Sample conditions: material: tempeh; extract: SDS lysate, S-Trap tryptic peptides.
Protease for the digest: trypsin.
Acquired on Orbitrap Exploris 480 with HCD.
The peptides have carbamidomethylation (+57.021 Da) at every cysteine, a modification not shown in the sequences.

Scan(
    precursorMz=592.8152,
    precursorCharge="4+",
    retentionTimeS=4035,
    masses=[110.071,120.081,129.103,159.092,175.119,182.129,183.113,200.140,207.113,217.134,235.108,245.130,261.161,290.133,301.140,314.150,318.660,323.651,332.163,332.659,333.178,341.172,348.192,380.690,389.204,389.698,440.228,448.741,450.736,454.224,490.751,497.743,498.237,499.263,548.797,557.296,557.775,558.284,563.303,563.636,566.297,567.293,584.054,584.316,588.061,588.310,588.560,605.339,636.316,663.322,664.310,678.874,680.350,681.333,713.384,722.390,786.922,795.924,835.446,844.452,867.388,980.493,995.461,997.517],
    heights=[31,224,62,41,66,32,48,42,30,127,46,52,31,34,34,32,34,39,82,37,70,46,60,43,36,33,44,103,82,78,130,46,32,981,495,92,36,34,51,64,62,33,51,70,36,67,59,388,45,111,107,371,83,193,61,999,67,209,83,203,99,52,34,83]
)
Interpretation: (pyro)-QVKNNNPFSFLVPPQESQRR (fairly confident)
Modified residues: cyclisation to pyroglutamate on the N-terminus
Calculated mass: 2367.2084 Da
Precursor mass error: +9.8 ppm
Backbone bonds with an ion: 10 of 19
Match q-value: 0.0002
Precursor neutral mass: 2367.232 Da
Order taken from the database: Q1-N5, P14-R19
Peak identities:
mz,ion
120.08,F immonium
175.12,y(1)
183.11,a(2)
207.11,int(FS-CO)
217.13,int(PF-CO)
235.11,int(FS)
245.13,int(PF)
261.16,int(FL)
332.16,b(6)-H2O^2
332.66,b(6)-NH3^2
333.18,y(8)^3
341.17,b(6)^2
348.19,int(SFL)
380.69,b(7)-H2O^2
389.70,b(7)^2
450.74,y(7)^2
454.22,b(8)-H2O^2
490.75,y(8)-NH3^2
497.74,b(9)-H2O^2
498.24,b(9)-NH3^2
499.26,y(8)^2
548.80,y(9)^2
563.30,y(14)^3
563.64,y(14)^3+i
567.29,b(5)
588.31,precursor-H2O^4
588.56,precursor-H2O^4+i
605.34,y(10)^2
663.32,b(6)-H2O
664.31,b(6)-NH3
678.87,y(11)^2
681.33,b(6)
713.38,y(12)-H2O^2
722.39,y(12)^2
786.92,y(13)-H2O^2
795.92,y(13)^2
835.45,y(14)-H2O^2
844.45,y(14)^2
980.49,y(8)-NH3
995.46,b(9)-NH3
997.52,y(8)